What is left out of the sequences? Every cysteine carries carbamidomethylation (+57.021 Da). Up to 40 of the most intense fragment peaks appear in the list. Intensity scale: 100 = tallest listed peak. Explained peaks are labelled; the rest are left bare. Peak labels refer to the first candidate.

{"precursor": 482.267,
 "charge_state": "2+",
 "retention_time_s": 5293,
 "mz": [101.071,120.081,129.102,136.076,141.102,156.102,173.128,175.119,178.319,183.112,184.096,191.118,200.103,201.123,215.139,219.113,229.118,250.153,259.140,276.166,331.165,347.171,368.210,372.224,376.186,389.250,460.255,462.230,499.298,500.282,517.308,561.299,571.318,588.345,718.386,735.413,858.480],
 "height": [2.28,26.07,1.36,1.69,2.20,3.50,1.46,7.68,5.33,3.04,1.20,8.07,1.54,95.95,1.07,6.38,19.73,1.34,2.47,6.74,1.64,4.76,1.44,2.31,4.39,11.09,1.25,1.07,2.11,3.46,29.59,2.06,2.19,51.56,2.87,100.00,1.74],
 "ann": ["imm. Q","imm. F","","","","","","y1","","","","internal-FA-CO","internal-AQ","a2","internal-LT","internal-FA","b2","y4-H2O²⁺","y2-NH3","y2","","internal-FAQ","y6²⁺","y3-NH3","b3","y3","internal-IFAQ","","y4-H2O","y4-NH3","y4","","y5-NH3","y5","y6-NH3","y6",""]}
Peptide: DIFAQLTR (99%)
Molecular formula: C43H70N12O13
Matched intensity: 94%
Cleavages seen: 6 of 7
Neutral mass: 962.519 Da

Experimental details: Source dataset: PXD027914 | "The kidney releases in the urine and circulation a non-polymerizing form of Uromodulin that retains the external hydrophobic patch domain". Digest: trypsin. Fragmented using HCD.